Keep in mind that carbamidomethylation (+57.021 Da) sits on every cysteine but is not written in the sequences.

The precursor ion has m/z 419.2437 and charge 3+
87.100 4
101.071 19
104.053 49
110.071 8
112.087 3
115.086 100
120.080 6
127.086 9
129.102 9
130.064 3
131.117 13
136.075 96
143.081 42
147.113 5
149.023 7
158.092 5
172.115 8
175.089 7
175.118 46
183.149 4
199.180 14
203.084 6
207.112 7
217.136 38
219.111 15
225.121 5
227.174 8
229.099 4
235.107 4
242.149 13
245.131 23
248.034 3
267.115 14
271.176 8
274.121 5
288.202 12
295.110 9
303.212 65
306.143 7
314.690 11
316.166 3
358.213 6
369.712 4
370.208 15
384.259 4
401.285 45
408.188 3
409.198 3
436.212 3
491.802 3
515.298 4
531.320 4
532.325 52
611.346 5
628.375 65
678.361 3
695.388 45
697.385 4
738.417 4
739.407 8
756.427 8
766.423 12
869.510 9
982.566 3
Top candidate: AAMLLQPLDKR
P(correct): 99%
Lower-ranked matches: none
PTMs: none | Molecular formula: C55H98N16O15S | Calculated monoisotopic mass: 1254.7118 Da | Precursor error: -2.0 ppm | Protein match: HTH luxR-type domain-containing protein (NITMOv2_1813, A0A0K2GBB2) | Position in protein: 217-227 | Organism: Nitrospira moscoviensis | Neutral mass: 1254.709 Da | Residues whose order the peaks leave open: L8-D9
Fragment matches: 101.071 [immonium Q]; 104.053 [immonium M]; 112.087 [immonium R-NH3]; 115.086 [a2]; 143.081 [b2]; 158.092 [y1-NH3]; 175.089 [int(AM-CO)]; 175.118 [y1]; 199.180 [int(LL-CO)]; 203.084 [int(AM)]; 217.136 [int(ML-CO)]; 227.174 [int(LL)]; 242.149 [int(LQ)]; 245.131 [int(ML)]; 274.121 [b3]; 303.212 [y2]; 314.690 [y5++]; 316.166 [int(AML)]; 358.213 [int(MLL)]; 369.712 [y6-H2O++]; 370.208 [y6-NH3++]; 491.802 [y8++]; 531.320 [y4]; 611.346 [y5-NH3]; 628.375 [y5]; 738.417 [y6-H2O]; 739.407 [y6-NH3]; 756.427 [y6]; 869.510 [y7]
Likely interfering peptide: AAYMLIR/2 at m/z 419.23, with 288.202 [y2]; 306.143 [b3]; 401.285 [y3]; 532.325 [y4]; 695.388 [y5]; 766.423 [y6]

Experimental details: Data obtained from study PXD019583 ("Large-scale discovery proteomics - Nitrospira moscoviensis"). Source species: Nitrospira moscoviensis. The protease here was trypsin. The experiment used Q Exactive as its mass spectrometer.